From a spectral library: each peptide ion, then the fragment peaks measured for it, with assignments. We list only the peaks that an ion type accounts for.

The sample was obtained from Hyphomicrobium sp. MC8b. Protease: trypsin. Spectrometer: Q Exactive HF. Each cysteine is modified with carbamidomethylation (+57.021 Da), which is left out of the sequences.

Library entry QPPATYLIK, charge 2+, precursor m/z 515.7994
84.05:13 imm Q-NH3
84.08:39 imm K-NH3
86.10:100 imm L/I
129.10:47 y1-H2O
130.09:35 y1-NH3
136.08:21 imm Y
141.10:14 internal PA-CO
147.11:43 y1
169.10:18 internal PA
173.09:15 internal AT
208.11:57 b2-H2O
209.09:57 b2-NH3
252.13:23 internal PAT-H2O
260.20:19 y2
265.12:13 internal TY
270.14:22 internal PAT
373.28:12 y3
378.20:10 internal TYL
433.21:21 internal PATY
536.34:9 y4
546.29:17 internal PATYL
637.39:10 y5
640.31:12 b6-H2O
753.39:13 b7-H2O
805.48:21 y7
Confidence in the match: 99%

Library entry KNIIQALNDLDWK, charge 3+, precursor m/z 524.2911
129.10:34 y1-H2O
130.09:16 y1-NH3
147.11:33 y1
159.09:60 imm W
200.14:10 internal NI-CO
226.12:14 b2-NH3
228.13:20 internal NI
230.08:27 internal ND
243.14:18 b2
316.16:22 y2-NH3
333.19:100 y2
338.22:17 b3-H2O
339.20:12 b3-NH3
341.22:11 internal NII
343.16:17 internal LND
356.23:40 b3
441.32:11 a4
448.22:27 y3
458.19:19 internal NDLD
469.31:46 b4
561.30:16 y4
597.37:20 b5
651.38:12 b6-NH3
668.41:33 b6
676.33:14 y5
773.34:10 y6-NH3
790.37:28 y6
Confidence in the match: 99%

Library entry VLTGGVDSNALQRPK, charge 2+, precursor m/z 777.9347
129.10:7 y1-H2O
159.08:6 internal TG
185.16:100 a2
213.16:62 b2
215.14:6 internal LT
216.10:23 internal TGG
226.15:6 y2-H2O
244.16:18 y2
314.21:10 b3
315.17:17 internal TGGV
400.26:25 y3
428.25:7 b5
528.32:20 y4
592.82:7 y11++
621.33:17 y12++
641.41:23 y5
663.34:7 y13-NH3++
671.86:46 y13++
712.45:15 y6
728.40:6 y14++
768.92:5 precursor-H2O++
826.49:19 y7
896.49:6 y8-NH3
913.52:71 y8
1011.53:15 y9-NH3
1028.55:84 y9
1127.61:16 y10
1241.66:58 y12
1325.67:7 y13-NH3
1342.70:70 y13
Confidence in the match: 99%

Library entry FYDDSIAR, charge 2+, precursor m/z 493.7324
86.10:9 imm L/I
112.09:1 imm R-NH3
120.08:100 imm F
136.08:66 imm Y
158.09:2 y1-NH3
173.13:2 internal SI-CO
175.12:15 y1
201.12:2 internal SI
229.13:6 y2-NH3
231.06:3 internal DD
246.16:3 y2
279.10:1 internal YD
283.14:22 a2
300.08:3 internal DDS-H2O
318.09:6 internal DDS
359.24:2 y3
446.27:20 y4
561.30:13 y5
676.32:22 y6
839.39:7 y7
Confidence in the match: 99%